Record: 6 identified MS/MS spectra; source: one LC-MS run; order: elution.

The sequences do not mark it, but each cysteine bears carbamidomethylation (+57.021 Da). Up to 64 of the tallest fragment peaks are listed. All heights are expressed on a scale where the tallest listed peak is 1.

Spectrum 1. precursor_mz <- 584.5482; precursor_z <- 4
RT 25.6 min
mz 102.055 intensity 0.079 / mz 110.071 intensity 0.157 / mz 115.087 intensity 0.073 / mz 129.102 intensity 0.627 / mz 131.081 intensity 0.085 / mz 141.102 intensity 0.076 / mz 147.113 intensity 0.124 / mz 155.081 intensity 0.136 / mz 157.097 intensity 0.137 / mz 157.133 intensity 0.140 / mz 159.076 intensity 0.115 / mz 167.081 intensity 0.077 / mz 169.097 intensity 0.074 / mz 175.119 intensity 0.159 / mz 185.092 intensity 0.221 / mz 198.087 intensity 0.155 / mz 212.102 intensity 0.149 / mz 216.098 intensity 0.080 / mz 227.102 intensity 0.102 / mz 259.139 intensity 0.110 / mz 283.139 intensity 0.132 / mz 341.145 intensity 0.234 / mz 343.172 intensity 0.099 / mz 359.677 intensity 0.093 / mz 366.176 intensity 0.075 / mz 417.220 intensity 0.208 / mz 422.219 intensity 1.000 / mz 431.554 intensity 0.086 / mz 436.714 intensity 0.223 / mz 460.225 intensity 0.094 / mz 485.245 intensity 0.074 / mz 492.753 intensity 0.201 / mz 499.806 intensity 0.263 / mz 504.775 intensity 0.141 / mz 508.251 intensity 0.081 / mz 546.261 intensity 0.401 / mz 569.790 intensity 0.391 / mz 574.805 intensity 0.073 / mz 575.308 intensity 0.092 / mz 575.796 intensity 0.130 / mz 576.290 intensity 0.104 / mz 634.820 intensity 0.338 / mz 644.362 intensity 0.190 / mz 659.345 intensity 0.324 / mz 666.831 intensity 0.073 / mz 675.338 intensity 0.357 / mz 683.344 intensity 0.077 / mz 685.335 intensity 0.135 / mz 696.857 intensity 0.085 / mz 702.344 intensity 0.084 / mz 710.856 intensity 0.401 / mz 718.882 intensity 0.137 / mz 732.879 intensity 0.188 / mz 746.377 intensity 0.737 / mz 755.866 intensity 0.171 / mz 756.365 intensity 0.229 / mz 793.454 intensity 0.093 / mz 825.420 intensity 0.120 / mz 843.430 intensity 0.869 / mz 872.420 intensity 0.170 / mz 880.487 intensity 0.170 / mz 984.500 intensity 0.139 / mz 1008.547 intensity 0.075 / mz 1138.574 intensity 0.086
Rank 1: KHHLQPENPGPGGAAPSLEQNR via the M+1 peak
Match confidence: strong
Interpreted peaks:
Imm-E 102.055
Imm-H 110.071
internal AP-CO 141.102
internal PG 155.081
internal PS-CO 157.097
internal PS-H2O 167.081
internal AP 169.097
y1 175.119
internal PS 185.092
internal NP 212.102
internal PE 227.102
internal PGGA 283.139
internal PEN 341.145
internal NPGP 366.176
y3 417.220
y7^2 422.219
b12^3 431.554
b8^2 492.753
y4 546.261
b10^2 569.790
b5 644.362
y5 659.345
b13-NH3^2 666.831
b13^2 675.338
b14-NH3^2 702.344
b14^2 710.856
y6 746.377
y7-H2O 825.420
y7 843.430
b8 984.500
b10 1138.574

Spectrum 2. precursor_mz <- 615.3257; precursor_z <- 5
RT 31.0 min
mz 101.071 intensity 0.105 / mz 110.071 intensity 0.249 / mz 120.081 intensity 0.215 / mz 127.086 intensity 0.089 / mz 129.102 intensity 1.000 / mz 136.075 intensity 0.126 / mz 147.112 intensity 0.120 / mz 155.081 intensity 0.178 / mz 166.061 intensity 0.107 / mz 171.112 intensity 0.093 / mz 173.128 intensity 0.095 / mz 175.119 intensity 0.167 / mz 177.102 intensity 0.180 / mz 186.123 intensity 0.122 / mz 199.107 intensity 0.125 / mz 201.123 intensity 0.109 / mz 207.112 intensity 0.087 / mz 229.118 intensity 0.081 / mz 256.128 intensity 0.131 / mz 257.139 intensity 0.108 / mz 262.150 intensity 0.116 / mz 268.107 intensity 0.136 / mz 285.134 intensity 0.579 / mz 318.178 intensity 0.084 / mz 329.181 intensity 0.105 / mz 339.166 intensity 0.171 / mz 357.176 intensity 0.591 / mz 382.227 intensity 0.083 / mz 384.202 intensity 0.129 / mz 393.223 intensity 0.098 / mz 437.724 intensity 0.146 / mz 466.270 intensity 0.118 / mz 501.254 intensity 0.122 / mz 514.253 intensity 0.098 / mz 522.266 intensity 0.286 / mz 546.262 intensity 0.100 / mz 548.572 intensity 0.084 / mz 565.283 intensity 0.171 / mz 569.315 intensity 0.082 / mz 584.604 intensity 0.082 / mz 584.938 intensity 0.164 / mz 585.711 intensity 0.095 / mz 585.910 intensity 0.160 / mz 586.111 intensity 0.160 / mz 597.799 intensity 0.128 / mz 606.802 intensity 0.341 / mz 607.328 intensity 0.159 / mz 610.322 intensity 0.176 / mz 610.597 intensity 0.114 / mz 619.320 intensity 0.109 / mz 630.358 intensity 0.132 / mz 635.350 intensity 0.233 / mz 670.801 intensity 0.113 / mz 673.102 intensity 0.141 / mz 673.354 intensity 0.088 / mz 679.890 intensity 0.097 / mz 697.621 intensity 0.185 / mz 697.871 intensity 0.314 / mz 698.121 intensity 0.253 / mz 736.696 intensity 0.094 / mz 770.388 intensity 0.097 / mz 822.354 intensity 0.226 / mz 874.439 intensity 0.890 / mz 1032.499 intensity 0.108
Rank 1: FHVEEEGKGKDASGNKVKAEPAKIEAFR via the M+1 peak
Match confidence: strong
Interpreted peaks:
Imm-H 110.071
Imm-F 120.081
y1 175.119
a2 257.139
b2 285.134
y5^2 318.178
internal KAE 329.181
y6^2 382.227
b3 384.202
y3 393.223
y8^2 466.270
y4 522.266
y27^5 585.711
y27^5+i 585.910
y27^5+2i 586.111
y11^2 630.358
y5 635.350
y12^2 679.890
b22^3 770.388
Probable second peptide in the scan: TPGTPGTPSYPR (2+), giving b2 199.107, b3 256.128, b4 357.176, y5 619.320, y8 874.439

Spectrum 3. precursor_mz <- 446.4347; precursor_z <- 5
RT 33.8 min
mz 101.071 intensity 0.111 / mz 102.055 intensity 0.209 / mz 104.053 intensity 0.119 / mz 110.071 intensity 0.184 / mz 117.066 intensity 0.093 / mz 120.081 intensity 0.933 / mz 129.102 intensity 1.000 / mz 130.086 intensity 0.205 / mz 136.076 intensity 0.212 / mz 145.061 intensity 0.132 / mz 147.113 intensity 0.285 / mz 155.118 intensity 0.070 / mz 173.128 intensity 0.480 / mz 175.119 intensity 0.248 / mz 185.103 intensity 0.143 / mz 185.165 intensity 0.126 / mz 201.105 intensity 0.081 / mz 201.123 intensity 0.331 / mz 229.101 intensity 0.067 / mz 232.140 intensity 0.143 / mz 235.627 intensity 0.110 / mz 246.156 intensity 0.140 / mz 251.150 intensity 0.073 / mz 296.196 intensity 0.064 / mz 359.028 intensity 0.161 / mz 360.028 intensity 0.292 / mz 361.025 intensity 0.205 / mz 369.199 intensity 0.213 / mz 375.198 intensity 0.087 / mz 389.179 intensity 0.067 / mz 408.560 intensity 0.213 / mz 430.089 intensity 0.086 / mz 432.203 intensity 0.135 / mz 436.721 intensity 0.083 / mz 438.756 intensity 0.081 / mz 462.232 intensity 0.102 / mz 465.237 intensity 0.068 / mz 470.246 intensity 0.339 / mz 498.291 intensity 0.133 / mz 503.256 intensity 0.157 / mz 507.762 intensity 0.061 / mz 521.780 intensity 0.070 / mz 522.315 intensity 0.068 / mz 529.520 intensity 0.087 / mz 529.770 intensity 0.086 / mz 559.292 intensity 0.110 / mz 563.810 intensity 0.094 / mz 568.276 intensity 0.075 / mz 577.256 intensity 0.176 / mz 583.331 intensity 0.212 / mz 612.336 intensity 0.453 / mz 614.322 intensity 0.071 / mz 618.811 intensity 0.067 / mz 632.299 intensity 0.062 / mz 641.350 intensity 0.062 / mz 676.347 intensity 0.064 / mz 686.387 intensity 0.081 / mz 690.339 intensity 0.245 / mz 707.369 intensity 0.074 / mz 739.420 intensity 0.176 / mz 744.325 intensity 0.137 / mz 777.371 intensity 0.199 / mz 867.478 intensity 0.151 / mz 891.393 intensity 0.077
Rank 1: ISGGNDKQGFPMKQGVLTHGR via the M+1 peak
Match confidence: strong
Interpreted peaks:
Imm-Q 101.071
Imm-M 104.053
Imm-H 110.071
internal SG-CO 117.066
Imm-F 120.081
internal SG 145.061
a2 173.128
y1 175.119
y3^2 185.103
internal PM-CO 201.105
b2 201.123
internal PM 229.101
y2 232.140
y4^2 235.627
y3 369.199
y11^3 408.560
y4 470.246
y9^2 498.291
y10^2 563.810
y5 583.331
y11^2 612.336
y19^3 676.347
y7 739.420
y8 867.478

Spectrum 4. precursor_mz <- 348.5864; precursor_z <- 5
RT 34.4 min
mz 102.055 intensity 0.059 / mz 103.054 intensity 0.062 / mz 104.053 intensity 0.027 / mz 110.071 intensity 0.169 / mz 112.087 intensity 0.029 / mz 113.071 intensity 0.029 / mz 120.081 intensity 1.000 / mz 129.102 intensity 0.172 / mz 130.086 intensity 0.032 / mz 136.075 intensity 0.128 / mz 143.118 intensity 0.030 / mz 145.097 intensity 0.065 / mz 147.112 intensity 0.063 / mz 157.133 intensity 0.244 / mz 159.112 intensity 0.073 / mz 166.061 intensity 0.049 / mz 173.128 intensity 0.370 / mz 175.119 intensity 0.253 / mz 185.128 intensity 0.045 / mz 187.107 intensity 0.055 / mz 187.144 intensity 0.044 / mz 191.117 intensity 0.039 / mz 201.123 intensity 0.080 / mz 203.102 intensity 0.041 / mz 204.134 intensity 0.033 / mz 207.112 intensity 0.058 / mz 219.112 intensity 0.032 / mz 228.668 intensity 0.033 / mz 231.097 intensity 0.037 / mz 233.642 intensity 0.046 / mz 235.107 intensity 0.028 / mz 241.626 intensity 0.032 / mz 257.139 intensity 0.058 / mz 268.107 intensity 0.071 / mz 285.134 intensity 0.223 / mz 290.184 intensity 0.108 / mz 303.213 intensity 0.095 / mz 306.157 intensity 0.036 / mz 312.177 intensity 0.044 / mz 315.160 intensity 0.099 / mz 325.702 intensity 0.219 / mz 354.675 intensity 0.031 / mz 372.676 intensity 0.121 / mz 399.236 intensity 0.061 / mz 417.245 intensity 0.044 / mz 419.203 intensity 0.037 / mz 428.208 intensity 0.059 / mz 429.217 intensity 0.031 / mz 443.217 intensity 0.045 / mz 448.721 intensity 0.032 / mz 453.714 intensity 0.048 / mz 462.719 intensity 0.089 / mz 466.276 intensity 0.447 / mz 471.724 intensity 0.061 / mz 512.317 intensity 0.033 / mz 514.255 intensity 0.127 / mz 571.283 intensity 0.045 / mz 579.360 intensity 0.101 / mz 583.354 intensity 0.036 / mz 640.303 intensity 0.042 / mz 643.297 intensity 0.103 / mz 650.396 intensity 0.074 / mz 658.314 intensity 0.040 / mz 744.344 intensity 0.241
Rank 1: FHTSRPESFAIYKR
Match confidence: very strong
Interpreted peaks:
Imm-E 102.055
Imm-H 110.071
Imm-R-NH3 112.087
Imm-F 120.081
Imm-Y 136.075
internal AI-CO 157.133
y1 175.119
internal AI 185.128
internal FA-CO 191.117
internal SF-CO 207.112
internal FA 219.112
y3^2 233.642
internal SF 235.107
a2 257.139
b2 285.134
y4^2 290.184
y2 303.213
b5-H2O^2 306.157
b5^2 315.160
y5^2 325.702
y6^2 399.236
b7-H2O^2 419.203
b7^2 428.208
b8-H2O^2 462.719
y3 466.276
b8^2 471.724
y4 579.360
y5 650.396

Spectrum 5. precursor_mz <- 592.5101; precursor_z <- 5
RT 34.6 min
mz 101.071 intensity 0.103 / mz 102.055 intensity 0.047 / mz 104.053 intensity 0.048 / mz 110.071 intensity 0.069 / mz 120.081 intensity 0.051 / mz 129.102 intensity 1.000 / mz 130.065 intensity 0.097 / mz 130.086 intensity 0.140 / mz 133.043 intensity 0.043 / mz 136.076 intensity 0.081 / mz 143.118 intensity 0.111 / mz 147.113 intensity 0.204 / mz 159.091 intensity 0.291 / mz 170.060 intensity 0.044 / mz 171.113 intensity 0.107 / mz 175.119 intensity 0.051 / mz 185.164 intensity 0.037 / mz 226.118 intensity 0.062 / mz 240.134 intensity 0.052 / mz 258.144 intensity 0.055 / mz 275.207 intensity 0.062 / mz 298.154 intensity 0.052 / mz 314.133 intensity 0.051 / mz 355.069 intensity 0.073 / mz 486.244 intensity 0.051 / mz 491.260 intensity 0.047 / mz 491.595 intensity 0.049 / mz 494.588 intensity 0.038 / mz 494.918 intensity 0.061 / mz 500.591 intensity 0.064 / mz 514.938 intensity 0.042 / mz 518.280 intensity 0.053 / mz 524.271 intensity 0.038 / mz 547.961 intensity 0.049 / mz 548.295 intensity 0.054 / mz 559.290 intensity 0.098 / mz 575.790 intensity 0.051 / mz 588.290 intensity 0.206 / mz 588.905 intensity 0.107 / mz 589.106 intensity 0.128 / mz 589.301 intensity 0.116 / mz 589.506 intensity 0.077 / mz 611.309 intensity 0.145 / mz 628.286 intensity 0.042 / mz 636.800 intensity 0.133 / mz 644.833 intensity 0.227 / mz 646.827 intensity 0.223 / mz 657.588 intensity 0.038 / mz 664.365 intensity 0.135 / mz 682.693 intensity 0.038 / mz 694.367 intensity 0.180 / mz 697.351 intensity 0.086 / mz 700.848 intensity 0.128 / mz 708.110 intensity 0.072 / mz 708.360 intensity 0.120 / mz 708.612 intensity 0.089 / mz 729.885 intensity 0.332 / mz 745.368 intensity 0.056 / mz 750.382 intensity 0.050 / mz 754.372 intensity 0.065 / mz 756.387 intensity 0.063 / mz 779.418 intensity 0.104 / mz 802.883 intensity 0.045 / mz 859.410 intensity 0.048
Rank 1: KWQVSREDQDKVAVLSQNRTENAQK via the M+1 peak
Match confidence: strong
Interpreted peaks:
Imm-Q 101.071
Imm-E 102.055
y1-H2O 129.102
y1-NH3 130.086
y1 147.113
Imm-W 159.091
y2-NH3 258.144
b2-NH3 298.154
internal SQNR 486.244
b12^3 500.591
b13^3 524.271
y10^2 588.290
parent-NH3^5 588.905
parent-NH3^5+i 589.106
parent-NH3^5+2i 589.301
parent-NH3^5+3i 589.506
b10-NH3^2 628.286
b10^2 636.800
y11^2 644.833
y12^2 694.367
b11^2 700.848
y13^2 729.885
b12^2 750.382
y14^2 779.418
Probable second peptide in the scan: KLGEMWNNTAADDKQPYEKK (4+), giving y2 275.207, b5 559.290, y5 664.365, b6 745.368, b7 859.410

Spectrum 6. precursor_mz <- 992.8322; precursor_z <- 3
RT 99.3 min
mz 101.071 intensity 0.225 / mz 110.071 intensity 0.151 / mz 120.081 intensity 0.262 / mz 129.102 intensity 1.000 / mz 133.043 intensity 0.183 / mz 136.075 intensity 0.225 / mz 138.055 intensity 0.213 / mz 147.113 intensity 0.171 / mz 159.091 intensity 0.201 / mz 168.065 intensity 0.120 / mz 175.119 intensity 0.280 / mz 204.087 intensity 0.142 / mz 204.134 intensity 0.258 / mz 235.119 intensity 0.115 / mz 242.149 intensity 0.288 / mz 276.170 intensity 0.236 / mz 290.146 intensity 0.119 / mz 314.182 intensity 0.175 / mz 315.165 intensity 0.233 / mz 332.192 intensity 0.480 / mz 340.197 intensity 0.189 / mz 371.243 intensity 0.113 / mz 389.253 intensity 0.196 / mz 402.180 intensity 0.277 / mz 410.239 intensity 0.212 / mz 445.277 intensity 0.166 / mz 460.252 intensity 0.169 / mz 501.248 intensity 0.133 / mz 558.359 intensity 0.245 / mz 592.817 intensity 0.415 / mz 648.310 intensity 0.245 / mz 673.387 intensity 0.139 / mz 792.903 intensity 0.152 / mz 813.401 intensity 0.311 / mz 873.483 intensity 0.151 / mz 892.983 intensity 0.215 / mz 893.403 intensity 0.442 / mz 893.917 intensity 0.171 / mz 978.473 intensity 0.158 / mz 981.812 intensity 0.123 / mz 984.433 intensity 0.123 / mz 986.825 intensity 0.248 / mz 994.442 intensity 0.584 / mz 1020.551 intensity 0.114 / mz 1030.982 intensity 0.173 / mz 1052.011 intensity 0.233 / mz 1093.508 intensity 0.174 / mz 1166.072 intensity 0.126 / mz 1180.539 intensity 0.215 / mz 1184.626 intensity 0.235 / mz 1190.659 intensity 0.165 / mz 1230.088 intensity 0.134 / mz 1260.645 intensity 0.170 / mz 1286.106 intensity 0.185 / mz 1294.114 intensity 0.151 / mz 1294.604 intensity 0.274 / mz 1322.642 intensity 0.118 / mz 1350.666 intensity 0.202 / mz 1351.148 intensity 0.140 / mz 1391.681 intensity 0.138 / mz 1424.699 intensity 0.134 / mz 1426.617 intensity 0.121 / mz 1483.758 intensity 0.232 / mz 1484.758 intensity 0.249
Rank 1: KFIQENIFGICPHMTEDNKDLIQGK via the M+1 peak
Match confidence: strong
Interpreted peaks:
Imm-Q 101.071
Imm-H 110.071
Imm-F 120.081
y1-H2O 129.102
Imm-C(cam) 133.043
y1 147.113
y2 204.134
internal PH 235.119
internal IQ 242.149
b2 276.170
y3-H2O 314.182
y3-NH3 315.165
y3 332.192
b3-H2O 371.243
b3 389.253
y4 445.277
y5 558.359
y6 673.387
b13^2 792.903
y14^2 813.401
b7 873.483
y17^2 978.473
parent-NH3^3 986.825
b8 1020.551
b17^2 1030.982
y18^2 1052.011
b10 1190.659
y21^2 1230.088
y11 1260.645
y22^2 1294.114
b22^2 1322.642
y12 1391.681

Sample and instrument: The sample was prepared from Homo sapiens. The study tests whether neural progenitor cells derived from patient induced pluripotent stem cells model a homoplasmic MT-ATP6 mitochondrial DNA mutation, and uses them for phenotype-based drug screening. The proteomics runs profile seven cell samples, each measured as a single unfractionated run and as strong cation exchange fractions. Protease: trypsin. Which fragmentation method? HCD.